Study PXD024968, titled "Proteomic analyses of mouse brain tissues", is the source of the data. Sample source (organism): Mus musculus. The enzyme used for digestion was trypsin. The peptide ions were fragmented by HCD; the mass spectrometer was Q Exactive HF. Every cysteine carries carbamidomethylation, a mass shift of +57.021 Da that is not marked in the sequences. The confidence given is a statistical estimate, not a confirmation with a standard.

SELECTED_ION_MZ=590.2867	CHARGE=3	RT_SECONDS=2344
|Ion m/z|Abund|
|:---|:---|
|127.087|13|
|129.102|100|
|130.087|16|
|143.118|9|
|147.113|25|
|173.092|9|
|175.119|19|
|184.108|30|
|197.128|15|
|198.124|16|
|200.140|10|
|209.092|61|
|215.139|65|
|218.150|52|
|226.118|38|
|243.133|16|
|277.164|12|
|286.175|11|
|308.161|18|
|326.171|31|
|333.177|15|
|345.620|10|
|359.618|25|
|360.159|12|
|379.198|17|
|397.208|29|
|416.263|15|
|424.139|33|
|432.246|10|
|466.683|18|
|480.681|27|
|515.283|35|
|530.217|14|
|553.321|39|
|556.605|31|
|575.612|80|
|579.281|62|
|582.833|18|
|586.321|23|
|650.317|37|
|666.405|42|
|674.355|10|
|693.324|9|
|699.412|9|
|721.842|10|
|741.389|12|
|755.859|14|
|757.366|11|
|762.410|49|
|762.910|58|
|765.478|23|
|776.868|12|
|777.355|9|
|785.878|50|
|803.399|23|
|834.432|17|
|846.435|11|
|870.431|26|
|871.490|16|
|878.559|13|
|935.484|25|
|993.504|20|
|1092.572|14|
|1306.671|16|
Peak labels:
* 175.119 = y1 +R
* 416.263 = y3 +QL
* 553.321 = y4 +H
* 277.164 = y4(2+)
* 666.405 = y5 +L
* 765.478 = y6 +V
* 878.559 = y7 +L
* 721.842 = y11(2+)
* 757.366 = y12(2+) +A
* 785.878 = y13(2+) +G
* 556.605 = y14(3+) +P
* 776.868 = y13-H2O(2+)
First choice: TPGAMEHELVLHQLR, carrying a calcium ion in place of two protons (+37.947 Da) at an undetermined site (confidence 90%)
Measured neutral mass: 1767.838 Da